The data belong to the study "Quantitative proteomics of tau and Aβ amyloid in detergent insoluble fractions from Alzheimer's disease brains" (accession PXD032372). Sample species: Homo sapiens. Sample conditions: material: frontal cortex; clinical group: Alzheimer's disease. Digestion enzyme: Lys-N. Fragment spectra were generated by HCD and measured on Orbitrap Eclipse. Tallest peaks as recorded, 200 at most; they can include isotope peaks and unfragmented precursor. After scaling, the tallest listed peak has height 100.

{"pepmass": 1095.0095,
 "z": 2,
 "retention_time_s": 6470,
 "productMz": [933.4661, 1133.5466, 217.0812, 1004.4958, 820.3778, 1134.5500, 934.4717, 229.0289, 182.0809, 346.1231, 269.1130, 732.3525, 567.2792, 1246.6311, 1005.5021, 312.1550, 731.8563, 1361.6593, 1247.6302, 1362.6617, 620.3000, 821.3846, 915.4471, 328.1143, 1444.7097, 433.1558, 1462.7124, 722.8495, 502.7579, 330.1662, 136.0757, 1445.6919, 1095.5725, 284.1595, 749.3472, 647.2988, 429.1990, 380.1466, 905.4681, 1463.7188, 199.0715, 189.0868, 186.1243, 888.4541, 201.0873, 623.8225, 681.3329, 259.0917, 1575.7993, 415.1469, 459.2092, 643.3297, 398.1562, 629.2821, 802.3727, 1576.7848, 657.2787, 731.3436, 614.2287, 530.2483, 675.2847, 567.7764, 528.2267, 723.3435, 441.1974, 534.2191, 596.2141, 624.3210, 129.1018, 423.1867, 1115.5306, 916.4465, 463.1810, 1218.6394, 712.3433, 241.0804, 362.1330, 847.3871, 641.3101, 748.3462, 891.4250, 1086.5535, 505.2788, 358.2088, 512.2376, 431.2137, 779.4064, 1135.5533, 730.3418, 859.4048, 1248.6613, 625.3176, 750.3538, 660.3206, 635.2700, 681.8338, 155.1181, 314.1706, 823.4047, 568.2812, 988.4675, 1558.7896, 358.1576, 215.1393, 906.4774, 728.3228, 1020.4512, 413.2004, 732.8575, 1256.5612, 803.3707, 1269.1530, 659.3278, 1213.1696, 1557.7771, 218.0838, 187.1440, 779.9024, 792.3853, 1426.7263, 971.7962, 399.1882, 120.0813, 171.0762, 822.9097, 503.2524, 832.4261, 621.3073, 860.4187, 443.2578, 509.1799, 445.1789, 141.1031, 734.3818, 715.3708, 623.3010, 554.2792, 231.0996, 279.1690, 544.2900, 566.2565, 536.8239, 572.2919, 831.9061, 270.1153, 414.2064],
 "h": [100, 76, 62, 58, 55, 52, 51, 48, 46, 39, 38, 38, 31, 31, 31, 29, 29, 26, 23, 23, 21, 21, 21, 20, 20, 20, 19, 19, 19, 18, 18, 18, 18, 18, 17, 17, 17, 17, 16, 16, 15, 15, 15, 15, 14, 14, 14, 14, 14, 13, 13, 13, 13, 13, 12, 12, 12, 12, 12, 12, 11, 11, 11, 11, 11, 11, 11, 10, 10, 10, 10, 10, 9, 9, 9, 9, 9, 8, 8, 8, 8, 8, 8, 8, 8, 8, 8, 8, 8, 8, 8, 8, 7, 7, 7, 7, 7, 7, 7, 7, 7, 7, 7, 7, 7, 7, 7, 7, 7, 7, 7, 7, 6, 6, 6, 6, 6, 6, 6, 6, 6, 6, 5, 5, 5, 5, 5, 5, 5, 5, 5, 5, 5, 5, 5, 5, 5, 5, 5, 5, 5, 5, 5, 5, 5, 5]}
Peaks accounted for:
- 182.0809: y1
- 269.1130: y2
- 398.1562: y3
- 614.2287: y5
- 1256.5612: y11
- 358.2088: b3
- 505.2788: b4
- 620.3000: b5
- 749.3472: b6
- 820.3778: b7
- 933.4661: b8
- 1004.4958: b9
- 502.7579: b9^2+
- 1133.5466: b10
- 567.2792: b10^2+
- 1246.6311: b11
- 623.8225: b11^2+
- 1361.6593: b12
- 681.3329: b12^2+
- 1462.7124: b13
- 731.8563: b13^2+
- 1575.7993: b14
- 831.9061: b15^2+
- 380.1466: y3-H2O
- 509.1799: y4-H2O
- 596.2141: y5-H2O
- 731.3436: b6-H2O
- 802.3727: b7-H2O
- 915.4471: b8-H2O
- 1115.5306: b10-H2O
- 1444.7097: b13-H2O
- 1445.6919: b13-NH3
- 722.8495: b13-H2O^2+
- 1557.7771: b14-H2O
- 1558.7896: b14-NH3
- 779.4064: b14-H2O^2+
- 822.9097: b15-H2O^2+
- 823.4047: b15-NH3^2+
- 792.3853: a7
- 905.4681: a8
- 1218.6394: a11
- 187.1440: internal-TL-CO
- 189.0868: internal-DT-CO
- 199.0715: internal-DT-H2O
- 201.0873: internal-EA
- 215.1393: internal-TL
- 217.0812: internal-DT
- 231.0996: internal-EE-CO
- 241.0804: internal-EE-H2O
- 259.0917: internal-EE
- 312.1550: internal-LDT-H2O
- 314.1706: internal-EAI
- 328.1143: internal-SEE-H2O
- 330.1662: internal-LDT
- 346.1231: internal-SEE
- 429.1990: internal-DEAI
- 431.2137: internal-TLSE
- 433.1558: internal-SEES
- 459.2092: internal-ELDT
- 463.1810: internal-AFDE
- 120.0813: imm(F)
- 136.0757: imm(Y)
- 218.0838: internal-DT M+1
- 270.1153: y2 M+1
- 567.7764: b10^2+ M+1
- 568.2812: b10^2+ M+2
- 621.3073: b5 M+1
- 624.3210: b11^2+ M+1
- 681.8338: b12^2+ M+1
- 732.3525: b13^2+ M+1
- 732.8575: b13^2+ M+2
- 750.3538: b6 M+1
- 779.9024: b14-H2O^2+ M+1
- 803.3707: b7-H2O M+1
- 821.3846: b7 M+1
- 906.4774: a8 M+1
- 916.4465: b8-H2O M+1
- 934.4717: b8 M+1
- 1005.5021: b9 M+1
- 1134.5500: b10 M+1
- 1135.5533: b10 M+2
- 1247.6302: b11 M+1
- 1362.6617: b12 M+1
- 1463.7188: b13 M+1
What it could be:
1. K[Carbamidomethyl]TAFDEAIAELDTLSEESY (confidence 60%)
2. [Carbamidomethyl]-KTAFDEAIAELDTLSEESY (confidence 25%)
Positional isomers that this scan does not fully resolve.
Protein: 14-3-3 protein zeta/delta (YWHAZ, P63104) | Protein positions: 193-211